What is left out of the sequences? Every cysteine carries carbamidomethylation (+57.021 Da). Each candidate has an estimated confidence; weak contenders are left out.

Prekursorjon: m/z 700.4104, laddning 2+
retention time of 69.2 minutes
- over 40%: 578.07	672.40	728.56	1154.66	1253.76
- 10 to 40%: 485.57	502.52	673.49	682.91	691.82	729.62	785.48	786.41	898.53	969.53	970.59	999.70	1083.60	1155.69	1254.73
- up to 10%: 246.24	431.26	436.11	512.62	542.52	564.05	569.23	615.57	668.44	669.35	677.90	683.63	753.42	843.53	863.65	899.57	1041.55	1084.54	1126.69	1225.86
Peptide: MLRGVDILANAVK
Posterior probability: 99%
PTMs: none | Error: +3.2 ppm | Share of listed intensity explained: 84% | Bond coverage: 10 of 12 | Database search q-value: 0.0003 | Neutral mass: 1398.806 Da | Residues whose order the peaks leave open: M1-L2, G4-V5
Peak annotations:
672.40 → b6
578.07 → b11(2+)
728.56 → y7
1253.76 → b12
1154.66 → b11
898.53 → b8
969.53 → b9
1254.73 → b12 isotope
673.49 → b6 isotope
785.48 → b7
1083.60 → b10
970.59 → b9 isotope
1155.69 → y11
729.62 → y7 isotope
786.41 → b7 isotope
999.70 → y10
485.57 → b9(2+)
502.52 → y5
899.57 → b8 isotope
615.57 → y6
1126.69 → a11
843.53 → y8
542.52 → b10(2+)
1084.54 → b10 isotope
246.24 → y2
1225.86 → a12
431.26 → y4

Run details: Bacteroid proteomes of near isogenic Rhizobium leguminosarum strains were compared between pea nodules (bv. viciae A34) and common bean nodules (bv. phaseoli 4292). Absolute protein abundance was measured with a Hi3 spike-in standard, using three biological replicates each run three times. The sample: material: root nodule bacteroids. Digested with trypsin. Setup: LTQ Orbitrap, CID. Fragment masses are of low resolution, good to about 0.5 m/z.